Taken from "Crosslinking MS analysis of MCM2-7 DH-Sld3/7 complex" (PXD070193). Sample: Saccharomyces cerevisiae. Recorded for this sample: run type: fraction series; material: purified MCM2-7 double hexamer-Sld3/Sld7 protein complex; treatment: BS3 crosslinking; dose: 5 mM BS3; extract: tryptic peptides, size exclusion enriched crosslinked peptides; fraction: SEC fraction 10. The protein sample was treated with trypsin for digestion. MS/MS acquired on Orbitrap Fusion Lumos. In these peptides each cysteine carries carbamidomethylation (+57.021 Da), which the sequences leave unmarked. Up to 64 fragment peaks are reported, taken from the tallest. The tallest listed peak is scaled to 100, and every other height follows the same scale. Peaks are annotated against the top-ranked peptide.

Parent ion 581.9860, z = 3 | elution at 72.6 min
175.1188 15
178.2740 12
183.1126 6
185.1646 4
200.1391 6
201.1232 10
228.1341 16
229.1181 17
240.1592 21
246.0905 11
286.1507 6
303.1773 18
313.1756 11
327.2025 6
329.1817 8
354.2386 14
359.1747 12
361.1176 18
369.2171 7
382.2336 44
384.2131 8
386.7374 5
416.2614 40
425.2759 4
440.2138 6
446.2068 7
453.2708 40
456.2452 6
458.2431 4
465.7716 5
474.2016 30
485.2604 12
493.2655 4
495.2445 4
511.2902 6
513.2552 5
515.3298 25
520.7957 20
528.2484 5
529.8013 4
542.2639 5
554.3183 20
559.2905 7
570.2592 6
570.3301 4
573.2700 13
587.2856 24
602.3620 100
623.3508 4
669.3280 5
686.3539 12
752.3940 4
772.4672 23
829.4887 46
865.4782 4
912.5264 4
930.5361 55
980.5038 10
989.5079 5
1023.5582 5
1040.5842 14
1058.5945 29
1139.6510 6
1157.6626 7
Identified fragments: 175.1188 -> y1 +R | 303.1773 -> y2 +Q | 416.2614 -> y3 +I | 515.3298 -> y4 +V | 602.3620 -> y5 +S | 772.4672 -> y6 +K[Acetyl] | 386.7374 -> y6++ | 829.4887 -> y7 +G | 930.5361 -> y8 +T | 465.7716 -> y8++ | 1058.5945 -> y9 +Q | 529.8013 -> y9++ | 1157.6626 -> y10 +V | 229.1181 -> b2 +ID | 474.2016 -> b4 +MN | 587.2856 -> b5 +L | 686.3539 -> b6 +V | 286.1507 -> y2-NH3 | 912.5264 -> y8-H2O | 1040.5842 -> y9-H2O | 520.7957 -> y9-H2O++ | 1139.6510 -> y10-H2O | 570.3301 -> y10-H2O++ | 570.2592 -> b5-NH3 | 669.3280 -> b6-NH3 | 201.1232 -> a2 | 446.2068 -> a4 | 559.2905 -> a5 | 200.1391 -> internal NL-CO | 228.1341 -> internal NL | 246.0905 -> internal MN | 327.2025 -> internal NLV | 329.1817 -> internal VQT | 359.1747 -> internal MNL | 361.1176 -> internal DMN | 458.2431 -> internal MNLV
Proposed sequence: IDMNLVQTGK[Acetyl]SVIQR, very likely
Elemental formula: C74H130N22O24S
Precursor mass error: +0.7 ppm
Intensity explained: 69%
Bond coverage: 12 of 14
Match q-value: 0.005
From protein: DNA replication licensing factor MCM4 (MCM4, P30665)
Location: 845-859